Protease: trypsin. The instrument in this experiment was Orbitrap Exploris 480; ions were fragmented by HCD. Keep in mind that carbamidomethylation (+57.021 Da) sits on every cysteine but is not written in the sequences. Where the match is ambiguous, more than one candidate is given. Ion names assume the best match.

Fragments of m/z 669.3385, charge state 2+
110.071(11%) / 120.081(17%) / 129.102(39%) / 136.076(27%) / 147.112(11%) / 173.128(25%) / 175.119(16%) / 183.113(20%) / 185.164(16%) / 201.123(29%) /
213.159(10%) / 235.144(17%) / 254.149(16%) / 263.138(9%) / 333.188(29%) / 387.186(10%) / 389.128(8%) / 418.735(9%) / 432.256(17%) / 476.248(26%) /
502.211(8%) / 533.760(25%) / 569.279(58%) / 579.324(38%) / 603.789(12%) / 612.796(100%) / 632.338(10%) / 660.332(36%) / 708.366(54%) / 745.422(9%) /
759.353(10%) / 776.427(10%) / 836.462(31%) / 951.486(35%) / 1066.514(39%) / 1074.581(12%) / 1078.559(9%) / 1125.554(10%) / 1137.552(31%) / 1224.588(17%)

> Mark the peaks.
y_1 at 175.119 | y_3 at 333.188 | y_4 at 432.256 | y_5 at 579.324 | y_6 at 708.366 | y_7 at 836.462 | y_7 2+ at 418.735 | y_8 at 951.486 | y_8 2+ at 476.248 | y_9 at 1066.514 | y_9 2+ at 533.760 | y_10 at 1137.552 | y_10 2+ at 569.279 | y_11 at 1224.588 | y_11 2+ at 612.796 | b_2 at 201.123 | b_4 at 387.186 | b_5 at 502.211 | b_7 at 759.353 | y_11-H2O 2+ at 603.789 | b_2-H2O at 183.113 | b_3-H2O at 254.149 | a_2 at 173.128 | precursor-H2O 2+ at 660.332 | SADD internal at 389.128 | Imm-F at 120.081

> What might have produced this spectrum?
LSADDKEFVGTR - very high, 99%